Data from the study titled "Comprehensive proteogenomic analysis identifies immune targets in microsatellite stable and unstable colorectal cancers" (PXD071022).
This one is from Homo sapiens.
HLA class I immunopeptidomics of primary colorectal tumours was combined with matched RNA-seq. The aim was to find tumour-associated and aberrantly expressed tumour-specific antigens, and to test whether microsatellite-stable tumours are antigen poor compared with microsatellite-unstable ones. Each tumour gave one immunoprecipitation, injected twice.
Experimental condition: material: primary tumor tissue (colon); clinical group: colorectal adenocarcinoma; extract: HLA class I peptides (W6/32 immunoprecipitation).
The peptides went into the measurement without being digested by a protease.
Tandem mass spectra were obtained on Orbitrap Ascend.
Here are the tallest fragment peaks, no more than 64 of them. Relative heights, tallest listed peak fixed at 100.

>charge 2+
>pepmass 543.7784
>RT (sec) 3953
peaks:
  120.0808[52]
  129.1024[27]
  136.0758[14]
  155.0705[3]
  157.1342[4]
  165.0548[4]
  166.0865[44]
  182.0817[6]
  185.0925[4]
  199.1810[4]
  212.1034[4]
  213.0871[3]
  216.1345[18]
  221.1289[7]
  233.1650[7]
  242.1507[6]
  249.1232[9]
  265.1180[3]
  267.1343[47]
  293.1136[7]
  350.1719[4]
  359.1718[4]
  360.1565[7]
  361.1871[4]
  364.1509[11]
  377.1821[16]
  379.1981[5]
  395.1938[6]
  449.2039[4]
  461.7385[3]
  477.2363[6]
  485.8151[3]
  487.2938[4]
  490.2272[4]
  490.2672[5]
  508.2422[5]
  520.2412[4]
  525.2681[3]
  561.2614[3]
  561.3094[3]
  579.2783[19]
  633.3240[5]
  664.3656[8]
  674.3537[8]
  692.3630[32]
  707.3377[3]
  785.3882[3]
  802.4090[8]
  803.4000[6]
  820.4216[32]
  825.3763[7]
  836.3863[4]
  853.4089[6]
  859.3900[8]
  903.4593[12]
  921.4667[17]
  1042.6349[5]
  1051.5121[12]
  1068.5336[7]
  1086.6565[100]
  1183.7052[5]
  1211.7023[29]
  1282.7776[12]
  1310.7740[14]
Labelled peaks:
m/z 166.0865: y1 +F
m/z 267.1343: y2 +T
m/z 395.1938: y3 +Q
m/z 216.1345: b2 +SK
m/z 379.1981: b3 +Y
m/z 508.2422: b4 +E
m/z 579.2783: b5 +A
m/z 692.3630: b6 +L
m/z 820.4216: b7 +Q
m/z 921.4667: b8 +T
m/z 249.1232: y2-H2O
m/z 377.1821: y3-H2O
m/z 490.2672: y4-H2O
m/z 561.3094: y5-H2O
m/z 853.4089: y7-H2O
m/z 361.1871: b3-H2O
m/z 490.2272: b4-H2O
m/z 674.3537: b6-H2O
m/z 802.4090: b7-H2O
m/z 803.4000: b7-NH3
m/z 903.4593: b8-H2O
m/z 664.3656: a6
m/z 242.1507: internal LQ
m/z 265.1180: internal YE-CO
m/z 293.1136: internal YE
m/z 364.1509: internal YEA
m/z 477.2363: internal YEAL
m/z 120.0808: immonium F
m/z 136.0758: immonium Y
Potential peptides:
- SKYEALQTF, 99%
Elemental formula: C50H75N11O16
Calculated mass: 1085.5393 Da
Precursor mass error: +2.7 ppm
Share of listed intensity explained: 56%
Bonds covered: 7 of 8
Order not shown by the fragments: S1-K2